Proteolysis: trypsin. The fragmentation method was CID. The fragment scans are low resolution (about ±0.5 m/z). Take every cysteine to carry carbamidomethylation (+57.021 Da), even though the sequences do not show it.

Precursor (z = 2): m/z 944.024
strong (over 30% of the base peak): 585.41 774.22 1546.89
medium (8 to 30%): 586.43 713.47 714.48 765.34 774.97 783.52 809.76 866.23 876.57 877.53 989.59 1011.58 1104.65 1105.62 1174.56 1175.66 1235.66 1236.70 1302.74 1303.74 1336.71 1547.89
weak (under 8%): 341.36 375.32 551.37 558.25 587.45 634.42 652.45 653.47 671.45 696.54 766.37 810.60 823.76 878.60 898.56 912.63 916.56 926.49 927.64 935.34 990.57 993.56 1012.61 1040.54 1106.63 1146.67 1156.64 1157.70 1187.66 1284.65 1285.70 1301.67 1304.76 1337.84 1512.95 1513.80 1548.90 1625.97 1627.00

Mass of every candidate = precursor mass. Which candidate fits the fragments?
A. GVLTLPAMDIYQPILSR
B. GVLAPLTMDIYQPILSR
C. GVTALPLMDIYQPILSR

Pick B, GVLAPLTMDIYQPILSR.

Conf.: 0.99
Assignments: 774.22 y13²⁺, 585.41 y5, 1546.89 y13, 809.76 y14²⁺, 1302.74 b12, 876.57 y7, 1547.89 y13 M+1, 713.47 y6, 1104.65 y9, 1303.74 b12 M+1, 586.43 y5 M+1, 1235.66 y10, 877.53 y7 M+1, 1174.56 b11, 1011.58 b10, 1105.62 y9 M+1, 1236.70 y10 M+1, 866.23 y15²⁺, 1336.71 y11, 783.52 b8, 1175.66 b11 M+1, 714.48 y6 M+1, 989.59 y8, 1337.84 y11 M+1, 652.45 b7, 375.32 y3, 1012.61 b10 M+1, 993.56 b10-H2O, 898.56 b9, 1627.00 b15 M+1, 990.57 y8 M+1, 1625.97 b15, 1285.70 b12-NH3, 341.36 b4, 551.37 b6, 1284.65 b12-H2O, 1512.95 b14, 1156.64 b11-H2O, 1513.80 b14 M+1, 634.42 b7-H2O, 653.47 b7 M+1, 1146.67 a11, 1157.70 b11-H2O M+1